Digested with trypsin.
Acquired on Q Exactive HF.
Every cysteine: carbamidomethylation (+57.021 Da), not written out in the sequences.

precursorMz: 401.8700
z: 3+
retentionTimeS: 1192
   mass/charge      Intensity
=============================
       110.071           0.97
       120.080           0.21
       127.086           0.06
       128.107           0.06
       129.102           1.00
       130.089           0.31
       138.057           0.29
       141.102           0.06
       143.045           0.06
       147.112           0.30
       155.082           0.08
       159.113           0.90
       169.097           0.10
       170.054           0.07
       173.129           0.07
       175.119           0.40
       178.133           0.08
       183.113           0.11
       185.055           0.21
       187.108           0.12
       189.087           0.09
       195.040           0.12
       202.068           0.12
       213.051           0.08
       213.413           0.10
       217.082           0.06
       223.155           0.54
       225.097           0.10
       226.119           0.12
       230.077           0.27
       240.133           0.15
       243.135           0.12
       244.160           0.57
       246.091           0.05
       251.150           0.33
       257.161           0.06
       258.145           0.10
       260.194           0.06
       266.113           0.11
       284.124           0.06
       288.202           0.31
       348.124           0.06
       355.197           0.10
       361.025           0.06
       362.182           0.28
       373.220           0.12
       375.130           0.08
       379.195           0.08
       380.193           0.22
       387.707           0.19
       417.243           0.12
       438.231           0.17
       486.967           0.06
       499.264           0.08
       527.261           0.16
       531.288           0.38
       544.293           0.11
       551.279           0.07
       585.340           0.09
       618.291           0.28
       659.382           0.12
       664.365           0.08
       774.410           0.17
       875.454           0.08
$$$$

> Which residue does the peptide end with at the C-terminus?
Residue: arginine (R).

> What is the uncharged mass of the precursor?
Taking the proton mass 1.00728 off the m/z and then multiplying by 3 gives 1202.588 Da.

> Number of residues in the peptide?
Peptide length = 10 residues.

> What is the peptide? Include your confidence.
DNVTDKNELR 99%

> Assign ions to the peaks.
y1 (175.12); y2 (288.20); y3 (417.24); y4 (531.29); y5 (659.38); y6 (774.41); y6^2+ (387.71); y7 (875.45); y7^2+ (438.23); b2 (230.08); y6-NH3^2+ (379.20); b2-NH3 (213.05)

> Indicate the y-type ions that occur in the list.
y1, y2, y3, y4, y5, y6 and y7.

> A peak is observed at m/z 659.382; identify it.
It is y5 at m/z 659.382: the last 5 residues (KNELR), charge 1+.